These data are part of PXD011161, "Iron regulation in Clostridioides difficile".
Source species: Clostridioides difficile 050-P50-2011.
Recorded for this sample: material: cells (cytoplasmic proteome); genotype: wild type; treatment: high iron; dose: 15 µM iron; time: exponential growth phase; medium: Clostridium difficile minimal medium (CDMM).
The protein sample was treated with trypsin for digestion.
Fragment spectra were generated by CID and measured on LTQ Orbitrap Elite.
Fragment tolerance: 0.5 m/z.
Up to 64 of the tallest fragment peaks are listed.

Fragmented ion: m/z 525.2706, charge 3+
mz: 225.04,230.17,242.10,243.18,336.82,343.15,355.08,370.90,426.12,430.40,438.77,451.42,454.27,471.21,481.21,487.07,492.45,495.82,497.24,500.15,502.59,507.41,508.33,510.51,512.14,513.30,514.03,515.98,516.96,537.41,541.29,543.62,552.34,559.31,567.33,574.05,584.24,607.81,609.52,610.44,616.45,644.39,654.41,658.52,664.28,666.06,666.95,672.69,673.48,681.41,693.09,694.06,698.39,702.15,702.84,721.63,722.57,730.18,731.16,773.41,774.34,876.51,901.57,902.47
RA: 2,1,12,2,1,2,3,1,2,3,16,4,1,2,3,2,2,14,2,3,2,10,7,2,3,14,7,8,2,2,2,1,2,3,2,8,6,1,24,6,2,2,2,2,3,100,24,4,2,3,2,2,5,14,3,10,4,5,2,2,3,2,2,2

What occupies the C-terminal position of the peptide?
Lysine, K.

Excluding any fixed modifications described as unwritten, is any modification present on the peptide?
The answer is no.

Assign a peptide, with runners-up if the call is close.
DNLQLNPNQYNIK
Reliability: very high

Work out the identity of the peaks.
y7+ 876.51
y7++ 438.77
y8++ +N 495.82
y9++ +L 552.34
y10++ +Q 616.45
y12++ +NL 730.18
b4+ 471.21
b5+ +L 584.24
b6+ +N 698.39
y2-H2O+ 242.10
b5-NH3+ 567.33

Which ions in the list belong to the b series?
b4, b5 and b6.

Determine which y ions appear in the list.
y7, y8, y9, y10 and y12.

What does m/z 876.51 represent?
m/z 876.51 is assigned as y7+, that is, the last 7 residues (PNQYNIK), charge 1+.